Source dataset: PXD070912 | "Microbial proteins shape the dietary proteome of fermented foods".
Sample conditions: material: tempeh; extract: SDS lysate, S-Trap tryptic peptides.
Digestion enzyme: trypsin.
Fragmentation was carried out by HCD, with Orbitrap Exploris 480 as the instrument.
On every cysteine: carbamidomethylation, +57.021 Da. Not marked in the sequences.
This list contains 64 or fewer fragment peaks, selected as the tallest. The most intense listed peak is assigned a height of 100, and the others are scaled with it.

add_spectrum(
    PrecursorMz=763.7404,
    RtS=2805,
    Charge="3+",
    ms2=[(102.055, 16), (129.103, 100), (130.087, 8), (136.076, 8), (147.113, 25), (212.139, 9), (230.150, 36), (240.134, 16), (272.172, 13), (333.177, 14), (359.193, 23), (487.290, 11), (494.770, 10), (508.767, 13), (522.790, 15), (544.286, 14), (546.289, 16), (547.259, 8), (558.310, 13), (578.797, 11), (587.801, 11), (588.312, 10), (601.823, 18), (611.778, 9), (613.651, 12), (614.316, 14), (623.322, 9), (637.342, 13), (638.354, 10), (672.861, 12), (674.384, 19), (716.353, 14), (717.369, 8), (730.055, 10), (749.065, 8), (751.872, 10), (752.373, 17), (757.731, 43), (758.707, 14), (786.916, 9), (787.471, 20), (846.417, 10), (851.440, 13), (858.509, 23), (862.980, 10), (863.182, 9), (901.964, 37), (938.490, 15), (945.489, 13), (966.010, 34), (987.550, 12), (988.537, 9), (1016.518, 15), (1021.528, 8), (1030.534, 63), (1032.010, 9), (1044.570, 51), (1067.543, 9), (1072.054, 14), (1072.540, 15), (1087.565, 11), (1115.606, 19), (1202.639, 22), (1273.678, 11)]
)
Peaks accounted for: y1 +K at 147.113, y3 +GE at 333.177, y5 +NV at 546.289, y6 +K at 674.384, y7 +L at 787.471, y8 +A at 858.509, y9 +E at 987.550, y10 +G at 1044.570, y10 2+ at 522.790, y11 +A at 1115.606, y11 2+ at 558.310, y12 +S at 1202.639, y12 2+ at 601.823, y13 +A at 1273.678, y13 2+ at 637.342, y14 2+ +A at 672.861, y16 2+ +EV at 786.916, y17 2+ +E at 851.440, y18 2+ +T at 901.964, y19 2+ +K at 966.010, y20 2+ +E at 1030.534, y21 3+ +K at 730.055, b2 +TK at 230.150, b3 +E at 359.193, b4 +K at 487.290, b7 +TEE at 846.417, b8 +V at 945.489, b9 +A at 1016.518, b9 2+ at 508.767, b10 +A at 1087.565, b10 2+ at 544.286, b11 2+ +S at 587.801, b12 2+ +A at 623.322, b14 2+ +GE at 716.353, b15 2+ +A at 751.872, b21 2+ at 1072.054, y1-H2O at 129.103, y1-NH3 at 130.087, y20-H2O 2+ at 1021.528, b2-H2O at 212.139, b11-H2O 2+ at 578.797, b12-H2O 2+ at 614.316, a9 at 988.537, precursor-H2O 3+ at 757.731, imm E at 102.055
Putative IDs:
- TKEKTEEVAASAGEALKNVGEK - 99%
Elemental formula: C96H165N27O37
Calculated mass: 2288.1860 Da
Error: +5.8 ppm
Matched intensity: 81%
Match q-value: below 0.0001
Measured neutral mass: 2288.199 Da
Stretches of unproven order: N18-V19, G20-E21